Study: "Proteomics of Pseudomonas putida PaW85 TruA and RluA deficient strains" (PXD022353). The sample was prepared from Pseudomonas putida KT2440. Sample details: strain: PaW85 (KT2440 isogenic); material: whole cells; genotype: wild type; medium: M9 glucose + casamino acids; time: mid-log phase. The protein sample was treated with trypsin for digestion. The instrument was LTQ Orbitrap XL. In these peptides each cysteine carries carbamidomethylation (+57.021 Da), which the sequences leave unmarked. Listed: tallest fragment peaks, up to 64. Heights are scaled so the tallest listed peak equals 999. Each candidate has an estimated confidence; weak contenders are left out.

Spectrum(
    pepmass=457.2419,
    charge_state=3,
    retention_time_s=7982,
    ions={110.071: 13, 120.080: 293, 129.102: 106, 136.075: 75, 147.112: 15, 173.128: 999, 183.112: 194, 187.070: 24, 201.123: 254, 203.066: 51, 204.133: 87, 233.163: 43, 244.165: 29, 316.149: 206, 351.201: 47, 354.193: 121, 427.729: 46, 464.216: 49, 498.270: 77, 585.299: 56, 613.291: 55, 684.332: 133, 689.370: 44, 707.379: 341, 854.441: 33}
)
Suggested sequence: SLSDLFPQHTPK, probable, 90%
Chemical formula: C62H96N16O19; Calculated mass: 1368.7038 Da; Mass error: +0.1 ppm; Intensity explained: 83%; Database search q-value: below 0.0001; Protein: Methyl-accepting chemotaxis protein McpG (mcpG, Q88N45); Protein positions: 210-221; Species: Pseudomonas putida; Order not shown by the fragments: S1-L2, S3-L5, P7-T10
Marked peaks:
173.128 → a2
707.379 → y6
120.080 → immonium F
201.123 → b2
316.149 → int(LSD)
183.112 → b2-H2O
354.193 → y6 2+
129.102 → y1-H2O
585.299 → y10 2+
203.066 → int(SD)
427.729 → y7 2+
689.370 → y6-H2O
854.441 → y7
244.165 → y2
147.112 → y1
110.071 → immonium H